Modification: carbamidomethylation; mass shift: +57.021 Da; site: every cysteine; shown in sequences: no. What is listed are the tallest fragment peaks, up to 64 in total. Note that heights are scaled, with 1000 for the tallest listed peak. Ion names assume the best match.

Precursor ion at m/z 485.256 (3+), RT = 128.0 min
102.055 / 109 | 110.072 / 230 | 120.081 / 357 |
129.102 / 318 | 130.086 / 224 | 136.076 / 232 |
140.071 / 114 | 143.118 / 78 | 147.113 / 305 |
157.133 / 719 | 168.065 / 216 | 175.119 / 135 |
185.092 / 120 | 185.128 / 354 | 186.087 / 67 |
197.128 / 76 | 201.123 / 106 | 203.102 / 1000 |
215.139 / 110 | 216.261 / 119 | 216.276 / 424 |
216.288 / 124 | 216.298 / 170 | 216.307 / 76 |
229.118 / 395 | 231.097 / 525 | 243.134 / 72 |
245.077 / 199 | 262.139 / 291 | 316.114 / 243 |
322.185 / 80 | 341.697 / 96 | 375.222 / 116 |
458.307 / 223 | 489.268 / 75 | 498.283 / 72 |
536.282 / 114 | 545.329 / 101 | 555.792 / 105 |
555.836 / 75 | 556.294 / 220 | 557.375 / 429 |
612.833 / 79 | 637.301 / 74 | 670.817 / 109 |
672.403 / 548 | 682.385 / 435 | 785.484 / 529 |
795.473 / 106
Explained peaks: 203.102 a2, 231.097 b2, 682.385 y6, 129.102 y1-H2O, 147.113 y1, 262.139 y2, 316.114 int(DEA), 110.072 H immonium, 130.086 y1-NH3, 375.222 y3, 102.055 E immonium, 795.473 y7, 555.792 y10 2+, 545.329 y5, 341.697 y6 2+, 322.185 int(AIH), 489.268 y9-H2O 2+, 498.283 y9 2+
Top hit: TEIDEAIHAVLDK - firm
Mods: none | Matched intensity: 40% | Observed mass: 1452.746 Da

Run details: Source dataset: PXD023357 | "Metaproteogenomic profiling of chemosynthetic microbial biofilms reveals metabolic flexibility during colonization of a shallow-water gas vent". Sample conditions: organism: microbial mat metagenome (Epsilon- and Gammaproteobacteria); material: filamentous microbial biofilm; setting: shallow-water marine gas vent, about 3 m depth; extract: total protein, Laemmli buffer and urea, in-gel trypsin digest; method: label-free nanoLC-MS/MS, C18, Q Exactive HF, data-dependent acquisition. Protease: trypsin.